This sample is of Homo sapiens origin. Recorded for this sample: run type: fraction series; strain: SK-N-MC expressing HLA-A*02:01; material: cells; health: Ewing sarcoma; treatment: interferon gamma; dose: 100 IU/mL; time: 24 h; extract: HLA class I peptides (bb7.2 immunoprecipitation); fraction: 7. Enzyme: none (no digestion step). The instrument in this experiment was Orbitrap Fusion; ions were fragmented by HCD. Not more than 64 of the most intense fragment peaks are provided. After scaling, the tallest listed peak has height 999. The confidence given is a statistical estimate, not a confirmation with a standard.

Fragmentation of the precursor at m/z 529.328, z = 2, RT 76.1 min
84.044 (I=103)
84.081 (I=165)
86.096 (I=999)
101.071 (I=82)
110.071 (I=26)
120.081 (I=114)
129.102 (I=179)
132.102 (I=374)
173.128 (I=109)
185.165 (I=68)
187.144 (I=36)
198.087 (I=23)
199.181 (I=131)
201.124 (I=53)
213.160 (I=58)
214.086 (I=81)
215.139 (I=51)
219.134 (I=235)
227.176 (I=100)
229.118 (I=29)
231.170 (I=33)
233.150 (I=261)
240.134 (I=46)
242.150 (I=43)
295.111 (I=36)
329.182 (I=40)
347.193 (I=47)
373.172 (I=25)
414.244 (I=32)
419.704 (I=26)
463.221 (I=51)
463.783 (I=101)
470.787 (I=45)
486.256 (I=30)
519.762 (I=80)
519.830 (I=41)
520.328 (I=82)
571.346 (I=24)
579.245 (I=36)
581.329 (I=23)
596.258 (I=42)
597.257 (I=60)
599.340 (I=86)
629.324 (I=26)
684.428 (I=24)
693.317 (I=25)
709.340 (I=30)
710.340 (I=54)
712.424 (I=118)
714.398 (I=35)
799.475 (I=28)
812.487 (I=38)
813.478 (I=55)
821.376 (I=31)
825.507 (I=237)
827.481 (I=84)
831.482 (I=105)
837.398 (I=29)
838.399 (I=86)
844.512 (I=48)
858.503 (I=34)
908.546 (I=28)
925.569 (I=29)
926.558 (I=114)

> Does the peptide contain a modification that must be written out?
Negative.

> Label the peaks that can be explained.
* 132.102 = y1
* 233.150 = y2
* 831.482 = y7
* 227.176 = b2
* 599.340 = b5
* 712.424 = b6
* 825.507 = b7
* 926.558 = b8
* 463.783 = b8 2+
* 215.139 = y2-H2O
* 684.428 = y6-H2O
* 813.478 = y7-H2O
* 581.329 = b5-H2O
* 908.546 = b8-H2O
* 199.181 = a2
* 571.346 = a5
* 520.328 = precursor-H2O 2+
* 201.124 = internal DI-CO
* 229.118 = internal DI
* 373.172 = internal EKD
* 486.256 = internal LEKD
* 84.044 = imm E-H2O
* 84.081 = imm K-NH3
* 86.096 = imm L/I

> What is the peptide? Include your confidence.
LLEKDIITL
Posterior probability: 0.98

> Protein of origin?
Caspase-2 (CASP2, P42575), residues 60 to 68.

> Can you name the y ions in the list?
y1, y2 and y7.